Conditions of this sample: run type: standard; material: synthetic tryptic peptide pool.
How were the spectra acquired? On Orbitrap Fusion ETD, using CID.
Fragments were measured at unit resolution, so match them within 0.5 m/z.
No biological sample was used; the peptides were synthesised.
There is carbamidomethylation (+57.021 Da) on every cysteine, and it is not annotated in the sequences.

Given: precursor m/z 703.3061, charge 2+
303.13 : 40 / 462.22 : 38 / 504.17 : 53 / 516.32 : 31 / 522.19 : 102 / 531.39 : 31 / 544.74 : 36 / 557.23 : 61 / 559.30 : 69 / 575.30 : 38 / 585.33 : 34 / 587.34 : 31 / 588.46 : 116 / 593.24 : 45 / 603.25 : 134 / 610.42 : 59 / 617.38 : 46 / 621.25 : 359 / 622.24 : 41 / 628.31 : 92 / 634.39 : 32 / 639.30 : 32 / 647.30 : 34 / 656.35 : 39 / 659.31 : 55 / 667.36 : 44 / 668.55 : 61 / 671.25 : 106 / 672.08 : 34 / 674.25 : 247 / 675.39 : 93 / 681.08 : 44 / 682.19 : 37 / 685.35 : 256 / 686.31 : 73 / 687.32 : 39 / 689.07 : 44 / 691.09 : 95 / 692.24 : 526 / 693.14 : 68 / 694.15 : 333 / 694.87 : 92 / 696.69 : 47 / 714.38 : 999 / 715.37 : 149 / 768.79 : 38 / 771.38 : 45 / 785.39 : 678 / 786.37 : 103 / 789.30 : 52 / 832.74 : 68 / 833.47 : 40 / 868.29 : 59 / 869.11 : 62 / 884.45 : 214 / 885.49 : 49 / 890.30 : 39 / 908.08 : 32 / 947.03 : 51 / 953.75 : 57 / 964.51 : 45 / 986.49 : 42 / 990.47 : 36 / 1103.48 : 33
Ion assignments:
m/z 303.13: y(2) +FH
m/z 617.38: y(5) +SNI
m/z 714.38: y(6) +P
m/z 785.39: y(7) +A
m/z 884.45: y(8) +V
m/z 544.74: y(10)++ +GM[Oxidation]
m/z 588.46: y(11)++ +S
m/z 522.19: b(5)
m/z 621.25: b(6) +V
m/z 692.24: b(7) +A
m/z 789.30: b(8) +P
m/z 990.47: b(10) +SN
m/z 1103.48: b(11) +I
m/z 504.17: b(5)-H2O
m/z 603.25: b(6)-H2O
m/z 674.25: b(7)-H2O
m/z 771.38: b(8)-H2O
m/z 593.24: a(6)
m/z 694.15: p-H2O++
m/z 622.24: b(6) 13C
m/z 675.39: b(7)-H2O 13C
m/z 693.14: b(7) 13C
m/z 715.37: y(6) 13C
m/z 786.37: y(7) 13C
m/z 885.49: y(8) 13C
Putative peptide: DDSGM[Oxidation]VAPSNIFH, probability 99%
Modifications: oxidation on M5
Calculated mass: 1404.5980 Da
Mass error: -0.2 ppm
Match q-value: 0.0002
Residues the ladder does not order: G4-M5, S9-N10, F12-H13